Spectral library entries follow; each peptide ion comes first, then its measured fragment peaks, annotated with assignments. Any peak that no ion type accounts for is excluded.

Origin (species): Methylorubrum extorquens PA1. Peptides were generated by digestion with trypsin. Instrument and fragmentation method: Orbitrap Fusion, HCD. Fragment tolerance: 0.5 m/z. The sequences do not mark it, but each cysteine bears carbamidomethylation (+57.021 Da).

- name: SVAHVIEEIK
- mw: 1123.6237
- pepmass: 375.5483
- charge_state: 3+
m/z (Th) & relative abundance & assignment \\
730.44 & 168 & y6 \\
632.40 & 68 & y5 iso1 \\
631.40 & 156 & y5 \\
518.31 & 77 & y4 \\
434.35 & 205 & y7++ \\
260.24 & 331 & y2 \\
187.18 & 51 & b2 \\
159.10 & 999 & a2 \\
147.20 & 336 & y1 \\
129.12 & 260 & y1-H2O \\
Certainty: 99%

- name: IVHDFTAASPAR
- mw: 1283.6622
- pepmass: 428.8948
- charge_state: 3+
m/z (Th) & relative abundance & assignment \\
572.42 & 147 & y6 \\
520.41 & 348 & b10++ \\
511.45 & 400 & b10-H2O++ \\
502.32 & 156 & y5 iso1 \\
501.20 & 437 & y5 \\
465.28 & 165 & b4 \\
343.22 & 514 & y3 \\
246.16 & 852 & y2 \\
213.16 & 287 & b2 \\
185.12 & 999 & a2 \\
175.11 & 310 & y1 \\
Certainty: 99%